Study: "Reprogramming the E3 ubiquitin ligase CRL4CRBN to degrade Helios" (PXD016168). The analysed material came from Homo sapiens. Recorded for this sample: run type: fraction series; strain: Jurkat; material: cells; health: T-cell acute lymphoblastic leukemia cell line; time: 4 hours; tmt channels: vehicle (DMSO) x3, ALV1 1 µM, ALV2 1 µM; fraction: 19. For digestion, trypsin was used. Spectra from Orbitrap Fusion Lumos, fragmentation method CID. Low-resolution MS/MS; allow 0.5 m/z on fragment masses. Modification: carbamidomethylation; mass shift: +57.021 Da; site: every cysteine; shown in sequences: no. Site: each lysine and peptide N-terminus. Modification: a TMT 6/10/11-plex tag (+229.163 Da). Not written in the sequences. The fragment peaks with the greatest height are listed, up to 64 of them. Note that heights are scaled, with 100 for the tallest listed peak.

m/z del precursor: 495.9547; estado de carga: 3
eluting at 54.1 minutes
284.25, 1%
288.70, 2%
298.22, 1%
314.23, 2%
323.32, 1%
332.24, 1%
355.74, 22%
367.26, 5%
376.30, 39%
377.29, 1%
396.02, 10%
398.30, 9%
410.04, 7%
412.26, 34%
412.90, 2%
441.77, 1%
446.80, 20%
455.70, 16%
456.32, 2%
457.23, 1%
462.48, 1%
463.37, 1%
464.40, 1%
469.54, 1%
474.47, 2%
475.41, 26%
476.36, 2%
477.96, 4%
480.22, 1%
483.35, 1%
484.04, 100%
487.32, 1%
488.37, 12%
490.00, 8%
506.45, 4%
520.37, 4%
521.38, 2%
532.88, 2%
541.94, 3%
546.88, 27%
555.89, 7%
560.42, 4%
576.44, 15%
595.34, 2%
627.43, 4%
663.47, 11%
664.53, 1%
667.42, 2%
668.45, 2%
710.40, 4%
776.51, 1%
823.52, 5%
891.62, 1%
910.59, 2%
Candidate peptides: {"HPMDLSTVK": "99%"}
Monoisotopic mass: 1484.8427 Da
Share of listed intensity explained: 53%
Bonds covered: 7 of 8
Annotation:
y1	376.30
y2	475.41
y3	576.44
y4	663.47
y6	891.62
y8 2+	560.42
b1	367.26
b4	710.40
b4 2+	355.74
b5	823.52
b5 2+	412.26
b6	910.59
b6 2+	455.70
b7 2+	506.45
b8 2+	555.89
b8-H2O 2+	546.88
prec-H2O 3+	490.00
y1 iso1	377.29
y2 iso1	476.36
y4 iso1	664.53